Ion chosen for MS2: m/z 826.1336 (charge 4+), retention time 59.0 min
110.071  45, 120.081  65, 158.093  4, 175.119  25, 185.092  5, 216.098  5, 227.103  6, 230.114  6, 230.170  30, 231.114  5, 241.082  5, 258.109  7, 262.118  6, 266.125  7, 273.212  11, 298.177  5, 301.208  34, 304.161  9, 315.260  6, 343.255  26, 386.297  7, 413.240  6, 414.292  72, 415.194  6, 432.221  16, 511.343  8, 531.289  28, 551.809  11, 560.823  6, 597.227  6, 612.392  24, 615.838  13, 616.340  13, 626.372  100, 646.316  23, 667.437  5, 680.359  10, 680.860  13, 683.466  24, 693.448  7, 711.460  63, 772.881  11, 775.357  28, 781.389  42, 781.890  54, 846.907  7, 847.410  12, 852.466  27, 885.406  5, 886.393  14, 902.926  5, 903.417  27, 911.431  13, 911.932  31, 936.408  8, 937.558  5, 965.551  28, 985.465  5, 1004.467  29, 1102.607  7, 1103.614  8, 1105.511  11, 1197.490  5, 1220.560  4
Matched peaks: y1 = 175.12 | y2 = 304.16 | y3 = 432.22 | y4 = 531.29 | y5 = 646.32 | y6 = 775.36 | y7 = 903.42 | y8 = 1004.47 | y9 = 1105.51 | b1 = 301.21 | b3 = 511.34 | b4 = 626.37 | b6 = 852.47 | b7 = 965.55 | b8 = 1102.61 | b8^2 = 551.81 | b9^2 = 615.84 | b10^2 = 680.36 | b12^2 = 781.39 | b13^2 = 846.91 | b14^2 = 911.43 | y1-17 = 158.09 | y3-17 = 415.19 | y7-18 = 885.41 | y7-17 = 886.39 | b12-17^2 = 772.88 | a1 = 273.21 | a7 = 937.56 | internal NT = 216.10 | internal PE = 227.10 | internal TQ = 230.11 | internal QE = 258.11 | internal FN = 262.12 | internal HQ = 266.13 | H immonium = 110.07 | F immonium = 120.08 | cleaved tag = 230.17 | b9^2 iso1 = 616.34 | b10^2 iso1 = 680.86 | b12^2 iso1 = 781.89 | b13^2 iso1 = 847.41 | b8 iso1 = 1103.61
Likeliest peptide: [+229.1629]-APLDPELHQESDMEFNNTTQEDVQER [secure, 98%]
Elemental formula: C135[13C]4H214N37[15N]O53S
Monoisotopic mass: 3300.5044 Da
Explained intensity: 72%
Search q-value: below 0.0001
From protein: Golgin subfamily B member 1 (GOLGB1, Q14789)
Protein positions: 28-53
Species: Homo sapiens

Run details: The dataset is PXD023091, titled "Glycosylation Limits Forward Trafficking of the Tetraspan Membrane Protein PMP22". The sample derives from Homo sapiens. The study asks how N-glycosylation and ER quality control factors limit plasma membrane trafficking of PMP22 and its Charcot-Marie-Tooth disease variants. Myc-tagged wild type, glycosylation-deficient N41Q and unstable L16P PMP22 were expressed in HEK293 cells and co-immunoprecipitated with anti-myc beads; interacting proteins were quantified by TMT 6-plex against mock (untagged) controls. The sample: strain: HEK293; material: cell lysate; treatment: anti-myc co-immunoprecipitation (PMP22 bait); extract: anti-myc immunoprecipitate; method: TMT 6-plex, MudPIT LC-MS/MS. Digest: trypsin. These are HCD spectra.